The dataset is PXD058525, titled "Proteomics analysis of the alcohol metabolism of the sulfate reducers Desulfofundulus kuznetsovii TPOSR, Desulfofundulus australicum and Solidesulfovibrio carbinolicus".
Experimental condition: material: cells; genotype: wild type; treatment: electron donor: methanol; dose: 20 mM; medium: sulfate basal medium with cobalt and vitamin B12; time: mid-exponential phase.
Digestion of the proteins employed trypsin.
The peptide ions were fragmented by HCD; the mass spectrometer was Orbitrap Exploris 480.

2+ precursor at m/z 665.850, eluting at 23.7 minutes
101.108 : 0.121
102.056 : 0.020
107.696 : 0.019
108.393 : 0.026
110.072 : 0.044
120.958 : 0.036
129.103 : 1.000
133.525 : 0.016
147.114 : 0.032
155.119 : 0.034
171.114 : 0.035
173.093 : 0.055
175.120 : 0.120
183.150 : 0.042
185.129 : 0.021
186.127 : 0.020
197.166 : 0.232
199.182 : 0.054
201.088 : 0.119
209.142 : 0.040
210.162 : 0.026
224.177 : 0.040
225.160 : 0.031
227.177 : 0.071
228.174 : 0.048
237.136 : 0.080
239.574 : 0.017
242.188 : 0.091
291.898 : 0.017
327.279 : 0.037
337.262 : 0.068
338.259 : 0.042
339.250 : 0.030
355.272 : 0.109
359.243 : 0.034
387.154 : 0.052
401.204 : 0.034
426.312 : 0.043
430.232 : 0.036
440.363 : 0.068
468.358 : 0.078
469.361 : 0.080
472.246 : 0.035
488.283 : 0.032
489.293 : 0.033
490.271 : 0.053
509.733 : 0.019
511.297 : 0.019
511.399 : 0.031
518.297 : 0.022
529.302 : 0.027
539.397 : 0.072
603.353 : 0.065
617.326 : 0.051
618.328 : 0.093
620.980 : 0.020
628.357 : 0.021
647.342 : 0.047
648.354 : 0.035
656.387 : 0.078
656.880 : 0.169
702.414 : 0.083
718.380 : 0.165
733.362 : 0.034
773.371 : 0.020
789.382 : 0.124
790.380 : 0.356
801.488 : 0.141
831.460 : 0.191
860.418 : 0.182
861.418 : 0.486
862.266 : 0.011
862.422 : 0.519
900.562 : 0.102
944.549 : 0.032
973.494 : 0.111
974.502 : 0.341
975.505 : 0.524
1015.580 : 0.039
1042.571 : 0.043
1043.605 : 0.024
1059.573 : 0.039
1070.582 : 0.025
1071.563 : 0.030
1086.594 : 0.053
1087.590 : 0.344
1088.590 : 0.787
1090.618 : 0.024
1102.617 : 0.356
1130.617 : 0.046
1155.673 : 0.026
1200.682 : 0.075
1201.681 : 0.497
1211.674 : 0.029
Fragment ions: 129.10 y1-H2O, 831.46 y8, 718.38 y7, 101.11 Imm-K, 201.09 b2, 173.09 a2, 387.15 b4, 647.34 y6, 1130.62 y11, 1059.57 y10, 147.11 y1, 944.55 y9, 518.30 y5, 102.06 Imm-E
Best match: AEADILAETAAQK
Confidence: 0.90
Not ruled out: -
Modified residues: none
Formula: C56H95N15O22
Bonds covered: 8 of 12
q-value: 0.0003
From protein: Shikimate kinase (aroK, A0A4P6HPK8)
Protein positions: 64-76
Probable second peptide in the scan: KLLLAGDEEALR (2+, m/z 664.39): 175.12 y1, 242.19 b2, 355.27 b3, 359.24 y3, 468.36 b4, 488.28 y4, 539.40 b5, 617.33 y5, 789.38 y7, 860.42 y8, 1086.59 y10